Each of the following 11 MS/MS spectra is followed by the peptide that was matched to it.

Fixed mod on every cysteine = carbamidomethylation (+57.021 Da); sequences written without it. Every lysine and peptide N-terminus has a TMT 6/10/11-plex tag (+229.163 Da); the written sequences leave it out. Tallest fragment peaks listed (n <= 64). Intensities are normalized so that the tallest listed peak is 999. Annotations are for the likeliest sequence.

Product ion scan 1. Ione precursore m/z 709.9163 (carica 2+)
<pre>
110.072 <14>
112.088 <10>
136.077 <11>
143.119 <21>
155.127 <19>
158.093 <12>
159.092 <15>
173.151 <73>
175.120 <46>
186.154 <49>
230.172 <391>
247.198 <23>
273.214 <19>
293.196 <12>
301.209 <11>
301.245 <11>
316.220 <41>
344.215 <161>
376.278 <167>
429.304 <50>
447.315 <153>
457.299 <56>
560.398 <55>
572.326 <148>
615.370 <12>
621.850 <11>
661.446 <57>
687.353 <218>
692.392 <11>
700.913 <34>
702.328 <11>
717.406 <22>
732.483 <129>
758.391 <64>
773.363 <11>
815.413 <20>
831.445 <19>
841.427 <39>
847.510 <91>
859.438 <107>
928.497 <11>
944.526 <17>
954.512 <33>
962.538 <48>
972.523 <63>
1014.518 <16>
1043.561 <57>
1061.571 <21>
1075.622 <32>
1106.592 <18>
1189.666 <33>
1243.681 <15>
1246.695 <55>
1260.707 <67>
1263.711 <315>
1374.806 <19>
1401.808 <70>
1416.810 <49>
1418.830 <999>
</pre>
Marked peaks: whole tag at 230.17; a1 at 316.22; b1 at 344.22; y1 at 376.28; a2 at 429.30; y2 at 447.32; b2 at 457.30; y3 at 560.40; b3 at 572.33; y4 at 661.45; b4 at 687.35; parent-18^2 at 700.91; y5 at 732.48; b5 at 758.39; a6 at 831.45; b6-18 at 841.43; y6 at 847.51; b6 at 859.44; y7-18 at 944.53; b7-18 at 954.51; y7 at 962.54; b7 at 972.52; b8 at 1043.56; y8 at 1075.62; parent at 1418.83
Peptide matches:
* NLDDATIAK, 99%
Protein's organism: Cupriavidus necator
Order taken from the database: none

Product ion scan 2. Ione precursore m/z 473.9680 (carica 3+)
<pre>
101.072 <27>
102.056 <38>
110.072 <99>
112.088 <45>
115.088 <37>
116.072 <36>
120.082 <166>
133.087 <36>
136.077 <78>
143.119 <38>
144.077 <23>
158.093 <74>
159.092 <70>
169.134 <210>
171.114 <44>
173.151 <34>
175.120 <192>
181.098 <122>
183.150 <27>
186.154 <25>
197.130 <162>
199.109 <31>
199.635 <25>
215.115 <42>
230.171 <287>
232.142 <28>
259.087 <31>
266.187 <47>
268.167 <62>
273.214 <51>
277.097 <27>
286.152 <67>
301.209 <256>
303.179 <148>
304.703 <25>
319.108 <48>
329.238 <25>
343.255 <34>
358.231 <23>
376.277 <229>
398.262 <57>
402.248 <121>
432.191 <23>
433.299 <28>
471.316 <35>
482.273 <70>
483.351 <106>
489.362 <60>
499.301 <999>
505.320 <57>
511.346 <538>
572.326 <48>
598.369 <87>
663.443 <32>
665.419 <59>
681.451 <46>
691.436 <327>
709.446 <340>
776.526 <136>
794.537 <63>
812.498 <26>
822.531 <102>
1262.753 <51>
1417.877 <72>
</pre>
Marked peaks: immonium R-17 at 112.09; internal-VA-28 at 143.12; y1-17 at 158.09; internal-VP-28 at 169.13; internal-VA at 171.11; y1 at 175.12; internal-PT-18 at 181.10; internal-VP at 197.13; internal-PT at 199.11; y2-17 at 215.12; whole tag at 230.17; y2 at 232.14; internal-PVA at 268.17; a1 at 273.21; y3-17 at 286.15; b1 at 301.21; y3 at 303.18; b2 at 398.26; y4 at 402.25; y5-17 at 482.27; a3 at 483.35; y5 at 499.30; b3 at 511.35; y6 at 598.37; a5 at 681.45; b5-18 at 691.44; b5 at 709.45; a6 at 794.54; y8 at 812.50; b6 at 822.53
Peptide matches:
* APLPTLVPVAGR, 99%
Protein's organism: Cupriavidus necator
Order taken from the database: none

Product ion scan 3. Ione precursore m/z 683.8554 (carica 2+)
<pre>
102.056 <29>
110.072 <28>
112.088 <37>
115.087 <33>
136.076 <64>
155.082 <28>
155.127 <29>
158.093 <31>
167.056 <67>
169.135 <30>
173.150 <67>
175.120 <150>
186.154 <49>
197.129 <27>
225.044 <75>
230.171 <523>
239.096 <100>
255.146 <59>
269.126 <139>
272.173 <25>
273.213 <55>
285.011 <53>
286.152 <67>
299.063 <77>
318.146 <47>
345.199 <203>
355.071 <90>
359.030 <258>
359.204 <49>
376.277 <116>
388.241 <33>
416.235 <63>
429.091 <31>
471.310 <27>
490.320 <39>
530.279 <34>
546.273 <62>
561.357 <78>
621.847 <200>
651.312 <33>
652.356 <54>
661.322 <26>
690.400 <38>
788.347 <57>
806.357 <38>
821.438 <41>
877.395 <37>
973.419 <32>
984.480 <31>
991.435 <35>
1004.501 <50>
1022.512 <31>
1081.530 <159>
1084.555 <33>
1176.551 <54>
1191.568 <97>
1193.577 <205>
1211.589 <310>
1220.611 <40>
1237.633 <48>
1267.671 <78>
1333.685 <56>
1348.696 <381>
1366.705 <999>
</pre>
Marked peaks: immonium E at 102.06; whole tag at 230.17; b1 at 345.20; y1 at 376.28; a2 at 388.24; b2 at 416.24; y2 at 490.32; b3 at 530.28; y3 at 561.36; y4 at 690.40; b5-18 at 788.35; b5 at 806.36; b6 at 877.40; b7-18 at 973.42; b7 at 991.44; y7-18 at 1004.50; y7 at 1022.51; parent at 1366.71
Peptide matches:
* DANM[Oxidation]EANK, 90%
Protein's organism: Cupriavidus necator
Order taken from the database: none

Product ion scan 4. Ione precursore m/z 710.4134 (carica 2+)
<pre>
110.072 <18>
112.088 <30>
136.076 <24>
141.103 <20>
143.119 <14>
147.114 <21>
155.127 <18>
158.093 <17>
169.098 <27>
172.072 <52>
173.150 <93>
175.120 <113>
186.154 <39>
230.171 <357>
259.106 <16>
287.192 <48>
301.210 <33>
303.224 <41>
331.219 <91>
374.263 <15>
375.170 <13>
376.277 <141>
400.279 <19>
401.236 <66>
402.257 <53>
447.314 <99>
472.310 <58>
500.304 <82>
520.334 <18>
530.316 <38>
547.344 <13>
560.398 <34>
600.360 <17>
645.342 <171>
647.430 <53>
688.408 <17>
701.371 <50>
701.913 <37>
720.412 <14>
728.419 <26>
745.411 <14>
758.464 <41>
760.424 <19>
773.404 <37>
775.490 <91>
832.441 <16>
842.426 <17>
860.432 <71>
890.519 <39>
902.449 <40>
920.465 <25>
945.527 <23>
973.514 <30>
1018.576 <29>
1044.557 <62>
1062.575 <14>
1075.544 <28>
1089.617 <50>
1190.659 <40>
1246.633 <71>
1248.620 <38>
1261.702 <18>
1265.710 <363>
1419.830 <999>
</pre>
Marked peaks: whole tag at 230.17; a1 at 303.22; b1 at 331.22; a2 at 374.26; y1 at 376.28; b2 at 402.26; y2 at 447.31; b3 at 530.32; y3 at 560.40; b4 at 645.34; y4 at 647.43; a5 at 745.41; y5-17 at 758.46; b5 at 773.40; y5 at 775.49; a6 at 832.44; b6-18 at 842.43; b6 at 860.43; y6 at 890.52; a7 at 945.53; b7 at 973.51; y7 at 1018.58; b8 at 1044.56; y8 at 1089.62; parent at 1419.83
Peptide matches:
* TAQDQSLAK, 99%
Protein's organism: Cupriavidus necator
Order taken from the database: none

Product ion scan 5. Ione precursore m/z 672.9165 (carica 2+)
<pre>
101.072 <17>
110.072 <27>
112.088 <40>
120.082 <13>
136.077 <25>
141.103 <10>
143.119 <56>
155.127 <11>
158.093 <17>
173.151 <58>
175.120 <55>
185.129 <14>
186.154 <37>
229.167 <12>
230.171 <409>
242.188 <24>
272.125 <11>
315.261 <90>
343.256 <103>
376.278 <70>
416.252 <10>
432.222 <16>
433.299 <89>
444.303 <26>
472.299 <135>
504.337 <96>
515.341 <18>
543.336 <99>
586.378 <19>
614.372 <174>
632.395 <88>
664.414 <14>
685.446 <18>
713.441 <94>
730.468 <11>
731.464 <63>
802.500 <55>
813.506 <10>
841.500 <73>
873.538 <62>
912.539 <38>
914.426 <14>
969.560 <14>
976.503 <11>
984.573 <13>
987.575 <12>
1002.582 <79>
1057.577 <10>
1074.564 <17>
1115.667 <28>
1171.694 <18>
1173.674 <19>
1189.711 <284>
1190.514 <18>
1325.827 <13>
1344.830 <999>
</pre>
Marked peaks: immonium Q at 101.07; whole tag at 230.17; internal-EAA at 272.13; a1 at 315.26; b1 at 343.26; y1 at 376.28; y2 at 433.30; a2 at 444.30; b2 at 472.30; y3 at 504.34; a3 at 515.34; b3 at 543.34; a4 at 586.38; b4 at 614.37; y4 at 632.40; a5 at 685.45; b5 at 713.44; y5 at 731.46; y6 at 802.50; a6 at 813.51; b6 at 841.50; y7 at 873.54; b7 at 912.54; b8 at 969.56; y8-18 at 984.57; y8 at 1002.58; parent at 1344.83
Peptide matches:
* IEAAVQAGK, 99%
Protein's organism: Cupriavidus necator
Order taken from the database: none

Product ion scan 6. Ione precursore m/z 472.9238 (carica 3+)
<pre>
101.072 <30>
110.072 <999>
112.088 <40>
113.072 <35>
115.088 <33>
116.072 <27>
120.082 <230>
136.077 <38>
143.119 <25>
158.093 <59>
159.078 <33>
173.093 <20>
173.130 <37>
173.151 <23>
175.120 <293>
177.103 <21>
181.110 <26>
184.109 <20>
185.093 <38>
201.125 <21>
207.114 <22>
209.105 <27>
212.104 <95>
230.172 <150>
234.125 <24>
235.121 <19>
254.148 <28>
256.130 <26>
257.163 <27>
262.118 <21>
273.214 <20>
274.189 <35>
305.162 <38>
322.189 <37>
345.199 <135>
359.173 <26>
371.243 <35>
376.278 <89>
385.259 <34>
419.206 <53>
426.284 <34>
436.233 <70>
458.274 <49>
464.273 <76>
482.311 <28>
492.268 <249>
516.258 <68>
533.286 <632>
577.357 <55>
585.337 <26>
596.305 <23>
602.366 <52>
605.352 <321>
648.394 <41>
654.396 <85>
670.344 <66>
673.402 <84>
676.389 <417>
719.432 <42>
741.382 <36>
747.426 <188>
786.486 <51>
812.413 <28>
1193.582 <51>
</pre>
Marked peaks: immonium H at 110.07; immonium R-17 at 112.09; immonium F at 120.08; y1-17 at 158.09; y1 at 175.12; internal-AH-28 at 181.11; internal-PN-28 at 184.11; internal-AH at 209.11; internal-PN at 212.10; whole tag at 230.17; internal-NF-28 at 234.13; internal-HP at 235.12; internal-NF at 262.12; y2-17 at 305.16; y2 at 322.19; b1 at 345.20; internal-PNF at 359.17; y3-17 at 419.21; y3 at 436.23; a2 at 464.27; b2 at 492.27; y4-17 at 516.26; y4 at 533.29; a3 at 577.36; b3 at 605.35; a4 at 648.39; y5 at 670.34; b4 at 676.39; a5 at 719.43; y6 at 741.38; b5 at 747.43; y7 at 812.41
Peptide matches:
* DFLAAHPNFR, 99%
Protein's organism: Cupriavidus necator
Order taken from the database: none

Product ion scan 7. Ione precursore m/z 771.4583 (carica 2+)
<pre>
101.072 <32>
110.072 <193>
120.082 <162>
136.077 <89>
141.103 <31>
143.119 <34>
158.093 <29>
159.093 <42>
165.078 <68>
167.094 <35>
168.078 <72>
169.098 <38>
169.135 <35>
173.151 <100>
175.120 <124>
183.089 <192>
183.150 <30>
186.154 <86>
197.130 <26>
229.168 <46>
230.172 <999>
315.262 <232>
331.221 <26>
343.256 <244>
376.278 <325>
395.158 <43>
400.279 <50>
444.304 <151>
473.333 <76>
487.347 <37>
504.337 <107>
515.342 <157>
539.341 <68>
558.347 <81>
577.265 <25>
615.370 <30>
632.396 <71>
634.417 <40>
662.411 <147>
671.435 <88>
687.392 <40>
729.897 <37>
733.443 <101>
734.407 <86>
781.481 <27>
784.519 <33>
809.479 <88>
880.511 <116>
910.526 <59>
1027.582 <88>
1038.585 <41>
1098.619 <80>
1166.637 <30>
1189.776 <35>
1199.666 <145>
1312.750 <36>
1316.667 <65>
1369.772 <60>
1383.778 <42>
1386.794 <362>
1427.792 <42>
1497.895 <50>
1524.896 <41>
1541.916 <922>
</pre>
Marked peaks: immonium Q at 101.07; immonium F at 120.08; whole tag at 230.17; a1 at 315.26; b1 at 343.26; y1 at 376.28; b2 at 444.30; a3 at 487.35; y2 at 504.34; b3 at 515.34; y3-17 at 615.37; y3 at 632.40; a4 at 634.42; b4 at 662.41; y4 at 733.44; a5 at 781.48; b5 at 809.48; y5 at 880.51; b6 at 910.53; y6 at 1027.58; b7 at 1038.59; y7 at 1098.62; b8 at 1166.64; y8 at 1199.67; parent at 1541.92
Peptide matches:
* ITAFFTQQK, 99%
Protein's organism: Cupriavidus necator
Order taken from the database: none

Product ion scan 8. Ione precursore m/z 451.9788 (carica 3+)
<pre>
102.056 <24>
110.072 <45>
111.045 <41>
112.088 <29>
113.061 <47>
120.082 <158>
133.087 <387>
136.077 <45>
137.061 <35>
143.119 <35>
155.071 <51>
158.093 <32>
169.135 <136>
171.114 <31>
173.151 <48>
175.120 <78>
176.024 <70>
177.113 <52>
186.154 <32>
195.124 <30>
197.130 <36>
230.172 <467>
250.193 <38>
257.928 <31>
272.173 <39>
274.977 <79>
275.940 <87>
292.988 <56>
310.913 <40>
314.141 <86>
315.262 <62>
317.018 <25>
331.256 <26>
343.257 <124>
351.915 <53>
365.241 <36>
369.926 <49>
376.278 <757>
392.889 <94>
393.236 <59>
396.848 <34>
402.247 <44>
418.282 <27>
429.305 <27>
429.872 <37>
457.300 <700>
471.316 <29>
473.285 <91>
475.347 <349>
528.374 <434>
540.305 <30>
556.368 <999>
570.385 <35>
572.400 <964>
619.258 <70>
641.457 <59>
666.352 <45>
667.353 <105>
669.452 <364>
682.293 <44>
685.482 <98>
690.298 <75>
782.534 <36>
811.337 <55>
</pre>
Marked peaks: internal-PV-28 at 169.14; internal-PV at 197.13; whole tag at 230.17; a1 at 315.26; b1 at 343.26; y1 at 376.28; a2 at 429.31; b2 at 457.30; y2 at 475.35; a3 at 528.37; b3 at 556.37; y3 at 572.40; a4 at 641.46; b4 at 669.45; y4 at 685.48; b5 at 782.53
Peptide matches:
* INVILPVK, 99%
Protein's organism: Cupriavidus necator
Order taken from the database: none

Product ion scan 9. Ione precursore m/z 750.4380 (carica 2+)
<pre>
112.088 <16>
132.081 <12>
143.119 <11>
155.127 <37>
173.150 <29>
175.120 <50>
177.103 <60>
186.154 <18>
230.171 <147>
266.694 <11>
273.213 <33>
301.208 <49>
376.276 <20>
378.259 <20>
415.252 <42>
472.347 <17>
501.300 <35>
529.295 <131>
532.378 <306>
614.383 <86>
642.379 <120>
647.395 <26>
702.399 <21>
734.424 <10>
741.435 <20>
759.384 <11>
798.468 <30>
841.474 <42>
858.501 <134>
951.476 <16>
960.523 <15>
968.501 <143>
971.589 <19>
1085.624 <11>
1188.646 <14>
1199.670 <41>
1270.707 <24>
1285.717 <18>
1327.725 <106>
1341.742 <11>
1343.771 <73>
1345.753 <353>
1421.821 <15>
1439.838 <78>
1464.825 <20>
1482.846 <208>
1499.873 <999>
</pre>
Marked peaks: immonium R-17 at 112.09; y1 at 175.12; whole tag at 230.17; a1 at 273.21; b1 at 301.21; b2 at 415.25; a3 at 501.30; b3 at 529.30; y2 at 532.38; a4 at 614.38; b4 at 642.38; parent-18^2 at 741.44; y6-17 at 841.47; y6 at 858.50; b8-17 at 951.48; b8 at 968.50; y7 at 971.59; y8 at 1085.62; y9 at 1199.67; parent at 1499.87
Peptide matches:
* ANNLPGGDKR, 99%
Order taken from the database: P5-D8

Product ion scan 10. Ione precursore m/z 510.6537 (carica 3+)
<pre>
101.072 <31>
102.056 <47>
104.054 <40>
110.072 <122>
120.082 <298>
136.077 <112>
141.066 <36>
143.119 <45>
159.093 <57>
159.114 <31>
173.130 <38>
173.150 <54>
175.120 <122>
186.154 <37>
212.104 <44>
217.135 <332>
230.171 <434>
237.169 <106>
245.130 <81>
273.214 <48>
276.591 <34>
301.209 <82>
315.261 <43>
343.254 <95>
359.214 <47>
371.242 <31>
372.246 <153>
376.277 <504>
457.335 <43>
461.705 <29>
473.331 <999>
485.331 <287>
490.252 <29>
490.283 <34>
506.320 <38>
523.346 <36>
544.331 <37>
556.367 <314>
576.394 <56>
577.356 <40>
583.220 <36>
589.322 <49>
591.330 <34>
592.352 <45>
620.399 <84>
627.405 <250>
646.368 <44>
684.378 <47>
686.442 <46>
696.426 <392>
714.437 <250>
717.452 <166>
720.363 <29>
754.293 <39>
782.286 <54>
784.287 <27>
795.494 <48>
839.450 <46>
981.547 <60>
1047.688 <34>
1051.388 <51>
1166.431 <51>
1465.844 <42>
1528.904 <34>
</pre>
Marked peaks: immonium F at 120.08; internal-PF-28 at 217.14; whole tag at 230.17; y2^2 at 237.17; internal-PF at 245.13; a1 at 273.21; b1 at 301.21; b2 at 372.25; y1 at 376.28; a3 at 457.34; y2 at 473.33; b3 at 485.33; b4 at 556.37; y3 at 620.40; b5 at 627.41; a6 at 686.44; b6-18 at 696.43; b6 at 714.44; y4 at 717.45; b7-18 at 795.49
Peptide matches:
* AALAASVPFPK, 99%
Protein's organism: Cupriavidus necator
Order taken from the database: none

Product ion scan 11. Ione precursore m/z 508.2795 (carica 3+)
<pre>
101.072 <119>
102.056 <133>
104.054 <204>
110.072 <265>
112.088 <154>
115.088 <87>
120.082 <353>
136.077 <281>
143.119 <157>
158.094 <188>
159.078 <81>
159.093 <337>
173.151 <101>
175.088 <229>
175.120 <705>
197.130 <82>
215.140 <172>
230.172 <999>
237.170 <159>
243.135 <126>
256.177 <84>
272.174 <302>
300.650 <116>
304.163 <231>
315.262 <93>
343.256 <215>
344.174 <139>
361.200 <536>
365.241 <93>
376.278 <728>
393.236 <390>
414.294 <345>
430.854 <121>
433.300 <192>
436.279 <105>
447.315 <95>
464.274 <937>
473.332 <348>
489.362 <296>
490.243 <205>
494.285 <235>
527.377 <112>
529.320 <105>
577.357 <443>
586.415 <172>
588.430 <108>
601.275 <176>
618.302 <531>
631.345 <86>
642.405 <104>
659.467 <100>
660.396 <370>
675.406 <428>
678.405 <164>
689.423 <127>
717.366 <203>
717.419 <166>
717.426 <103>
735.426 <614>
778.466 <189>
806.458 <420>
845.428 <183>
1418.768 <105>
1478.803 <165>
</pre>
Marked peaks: immonium Q at 101.07; immonium E at 102.06; immonium R-17 at 112.09; immonium Y at 136.08; y1-17 at 158.09; internal-TG at 159.08; immonium W at 159.09; y1 at 175.12; internal-LT-18 at 197.13; internal-LT at 215.14; whole tag at 230.17; y4-18^2 at 300.65; y2-17 at 344.17; y2 at 361.20; a1 at 365.24; b1 at 393.24; a2 at 436.28; b2 at 464.27; y3 at 490.24; b3 at 577.36; y4-17 at 601.28; y4 at 618.30; b4-18 at 660.40; b4 at 678.41; y5 at 717.37; b5-18 at 717.42; b5 at 735.43; a6 at 778.47; b6 at 806.46; y7 at 845.43
Peptide matches:
* YALTGAVQEWR, 99%
Order taken from the database: none

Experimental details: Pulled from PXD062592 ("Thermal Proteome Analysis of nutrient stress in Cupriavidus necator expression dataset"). This one is from Cupriavidus necator H16. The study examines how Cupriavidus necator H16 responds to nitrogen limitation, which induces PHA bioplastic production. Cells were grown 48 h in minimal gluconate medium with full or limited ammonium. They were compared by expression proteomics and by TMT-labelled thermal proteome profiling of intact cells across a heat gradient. Cells lysed in urea or heated over a 30–100 °C gradient then lysed; tryptic digestion, TMT-10plex labelling for thermal profiling; nano-LC C18, 300 min gradient; Q Exactive positive mode, top-12 DDA HCD; MaxQuant search. Peptides were produced with trypsin as the protease. The instrument was Q Exactive. Multiply charged fragments may be listed at their singly charged m/z, since the data were charge-deconvoluted.